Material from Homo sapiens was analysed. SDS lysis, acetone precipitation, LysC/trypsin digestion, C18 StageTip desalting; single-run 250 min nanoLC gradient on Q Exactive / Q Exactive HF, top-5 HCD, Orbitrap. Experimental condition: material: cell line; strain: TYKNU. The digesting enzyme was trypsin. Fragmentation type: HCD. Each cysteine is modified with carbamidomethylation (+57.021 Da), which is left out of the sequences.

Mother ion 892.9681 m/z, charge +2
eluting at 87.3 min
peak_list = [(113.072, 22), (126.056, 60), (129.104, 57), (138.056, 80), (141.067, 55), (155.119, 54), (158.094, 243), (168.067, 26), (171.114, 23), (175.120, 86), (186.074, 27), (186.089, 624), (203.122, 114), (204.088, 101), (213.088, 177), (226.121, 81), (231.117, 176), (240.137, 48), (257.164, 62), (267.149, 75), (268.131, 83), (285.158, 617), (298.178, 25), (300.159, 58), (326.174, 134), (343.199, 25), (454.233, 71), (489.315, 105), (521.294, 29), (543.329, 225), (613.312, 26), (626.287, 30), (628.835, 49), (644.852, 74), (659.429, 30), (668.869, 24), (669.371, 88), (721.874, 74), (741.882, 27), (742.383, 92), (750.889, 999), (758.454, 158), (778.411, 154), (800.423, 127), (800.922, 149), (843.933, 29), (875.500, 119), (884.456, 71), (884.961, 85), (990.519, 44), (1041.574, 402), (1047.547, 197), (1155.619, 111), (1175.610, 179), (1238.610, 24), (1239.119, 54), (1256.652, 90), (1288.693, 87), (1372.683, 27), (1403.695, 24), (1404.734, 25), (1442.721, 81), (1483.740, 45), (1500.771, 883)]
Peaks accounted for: y4 489.315 | y6 659.429 | y8 875.500 | y9 990.519 | y10 1047.547 | y11 1175.610 | y12 1288.693 | y12²⁺ 644.852 | y14 1500.771 | y14²⁺ 750.889 | y15²⁺ 800.423 | b2 186.089 | b3 285.158 | y1-H2O 129.104 | y14-NH3 1483.740 | y14-H2O²⁺ 741.882 | y14-NH3²⁺ 742.383 | b3-H2O 267.149 | b3-NH3 268.131 | a2 158.094 | a3 257.164 | p-NH3²⁺ 884.456 | AV internal 171.114 | PD internal 213.088 | EAV internal 300.159 | PDI internal 326.174 | PDIQ internal 454.233 | y15²⁺ iso1 800.922 | p-NH3²⁺ iso1 884.961
Possible peptides:
1. NAVPDIQGDSEAVSVRK 0.99
Error: +8.5 ppm | Matched intensity: 67% | Bonds covered: 9 of 16 | Order not fixed by the main ion series: N1-A2, P4-D5, S10-E11, A12-V13, S14-K17